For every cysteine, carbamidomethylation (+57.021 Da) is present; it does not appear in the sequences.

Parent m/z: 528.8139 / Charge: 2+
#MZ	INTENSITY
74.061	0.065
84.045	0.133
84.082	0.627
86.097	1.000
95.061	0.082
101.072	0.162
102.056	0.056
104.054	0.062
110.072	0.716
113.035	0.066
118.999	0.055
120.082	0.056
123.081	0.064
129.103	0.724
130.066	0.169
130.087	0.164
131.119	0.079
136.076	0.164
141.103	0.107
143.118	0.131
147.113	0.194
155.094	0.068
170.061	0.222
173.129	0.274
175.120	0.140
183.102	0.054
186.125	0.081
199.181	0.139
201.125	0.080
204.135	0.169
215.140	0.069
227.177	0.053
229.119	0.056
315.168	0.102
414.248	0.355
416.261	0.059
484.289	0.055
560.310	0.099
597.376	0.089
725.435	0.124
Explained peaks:
- imm L/I, 86.097
- y1-H2O, 129.103
- imm K-NH3, 84.082
- y1, 147.113
- y2, 204.135
- y1-NH3, 130.087
- imm Q, 101.072
- imm Q-NH3, 84.045
- b6, 725.435
- y3-NH3, 315.168
- b5, 597.376
- y2-H2O, 186.125
- b4, 484.289
What it could be:
#1 IRDVLQQGK | 99%
Mods: none
Formula: C45H81N15O14
Calculated mass: 1055.6087 Da
Matched intensity: 51%
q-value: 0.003
Source protein: Ribonuclease G (rne, Q1PY04)
Location: 103-111
Taxon: Kuenenia stuttgartiensis

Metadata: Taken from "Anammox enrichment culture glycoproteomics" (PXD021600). The study's record names Candidatus Kuenenia stuttgartensis and Candidatus Brocadia sapporoensis. The sample: material: enrichment culture biomass. Digested with trypsin. The fragmentation method was HCD, and the measurements were made on Q Exactive.